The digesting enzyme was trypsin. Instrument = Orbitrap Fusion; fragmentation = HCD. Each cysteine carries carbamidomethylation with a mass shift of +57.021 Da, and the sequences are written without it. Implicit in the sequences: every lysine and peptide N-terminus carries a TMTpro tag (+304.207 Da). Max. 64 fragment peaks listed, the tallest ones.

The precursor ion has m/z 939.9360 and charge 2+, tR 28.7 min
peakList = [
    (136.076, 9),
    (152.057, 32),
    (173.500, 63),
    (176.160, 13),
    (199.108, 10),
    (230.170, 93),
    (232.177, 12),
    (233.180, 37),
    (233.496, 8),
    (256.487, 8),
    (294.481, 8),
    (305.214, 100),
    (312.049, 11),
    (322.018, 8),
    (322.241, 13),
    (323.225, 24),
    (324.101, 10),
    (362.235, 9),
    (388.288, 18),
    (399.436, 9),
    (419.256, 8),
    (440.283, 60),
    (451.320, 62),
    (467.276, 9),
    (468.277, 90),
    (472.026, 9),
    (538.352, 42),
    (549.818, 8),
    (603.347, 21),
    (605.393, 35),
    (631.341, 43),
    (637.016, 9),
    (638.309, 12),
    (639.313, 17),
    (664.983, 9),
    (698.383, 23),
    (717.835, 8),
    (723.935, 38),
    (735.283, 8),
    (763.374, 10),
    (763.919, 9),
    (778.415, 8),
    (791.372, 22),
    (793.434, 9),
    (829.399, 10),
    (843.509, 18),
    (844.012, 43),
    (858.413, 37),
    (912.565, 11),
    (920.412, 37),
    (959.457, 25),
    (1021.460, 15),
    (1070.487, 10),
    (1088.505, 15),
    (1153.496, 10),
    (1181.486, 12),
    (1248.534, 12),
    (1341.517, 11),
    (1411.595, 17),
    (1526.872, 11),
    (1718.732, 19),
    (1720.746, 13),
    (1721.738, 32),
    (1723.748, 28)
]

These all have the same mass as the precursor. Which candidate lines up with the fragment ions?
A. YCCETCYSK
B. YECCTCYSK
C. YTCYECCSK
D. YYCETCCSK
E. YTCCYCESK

The answer is YYCETCCSK, option D. A count of matched b and y ions gives 5 for A, 5 for B, 9 for C, 15 for D and 5 for E.

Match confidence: 0.99
Ion assignments: 305.214 is cleaved tag; 468.277 is b_1; 451.320 is y_1; 440.283 is a_1; 631.341 is b_2; 538.352 is y_2; 920.412 is b_4; 858.413 is y_4; 959.457 is y_5; 698.383 is y_3; 791.372 is b_3; 603.347 is a_2; 1411.595 is y_8; 1021.460 is b_5; 1088.505 is y_6; 1248.534 is y_7; 1181.486 is b_6; 1341.517 is b_7; 763.374 is a_3; 1153.496 is a_6; 1070.487 is y_6-H2O; 136.076 is imm. Y